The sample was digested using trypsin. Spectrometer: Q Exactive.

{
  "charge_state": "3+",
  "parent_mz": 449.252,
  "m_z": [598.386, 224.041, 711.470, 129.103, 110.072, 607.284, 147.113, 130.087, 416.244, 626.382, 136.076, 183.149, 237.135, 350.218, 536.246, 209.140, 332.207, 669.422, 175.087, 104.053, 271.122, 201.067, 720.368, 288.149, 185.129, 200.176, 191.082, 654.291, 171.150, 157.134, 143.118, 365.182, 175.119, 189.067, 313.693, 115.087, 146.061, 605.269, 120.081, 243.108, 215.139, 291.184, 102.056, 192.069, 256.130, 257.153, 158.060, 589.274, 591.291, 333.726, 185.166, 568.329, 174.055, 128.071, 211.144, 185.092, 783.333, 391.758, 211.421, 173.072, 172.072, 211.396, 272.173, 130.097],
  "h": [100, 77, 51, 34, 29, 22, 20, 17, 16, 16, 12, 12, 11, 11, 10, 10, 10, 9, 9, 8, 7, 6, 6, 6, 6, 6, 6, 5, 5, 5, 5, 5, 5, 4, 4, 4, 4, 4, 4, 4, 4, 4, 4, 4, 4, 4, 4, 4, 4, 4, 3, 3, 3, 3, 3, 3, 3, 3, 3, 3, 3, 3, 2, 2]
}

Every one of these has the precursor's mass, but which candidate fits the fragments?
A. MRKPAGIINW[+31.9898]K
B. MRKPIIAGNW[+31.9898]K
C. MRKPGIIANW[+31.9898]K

Which one? B, MRKPIIAGNW[+31.9898]K. Matched ions (b and y): 5 for A, 10 for B and 5 for C.

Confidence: fairly confident, 90%
Peak annotations:
| m/z | ion |
|---|---|
| 104.05 | Imm-M |
| 129.10 | y1-H2O |
| 130.09 | y1-NH3 |
| 147.11 | y1 |
| 243.11 | internal AGN |
| 257.15 | b4²⁺ |
| 271.12 | b2-NH3 |
| 288.15 | b2 |
| 313.69 | b5²⁺ |
| 365.18 | y2 |
| 416.24 | b3 |
| 536.25 | y4 |
| 598.39 | a5 |
| 607.28 | y5 |
| 626.38 | b5 |
| 720.37 | y6 |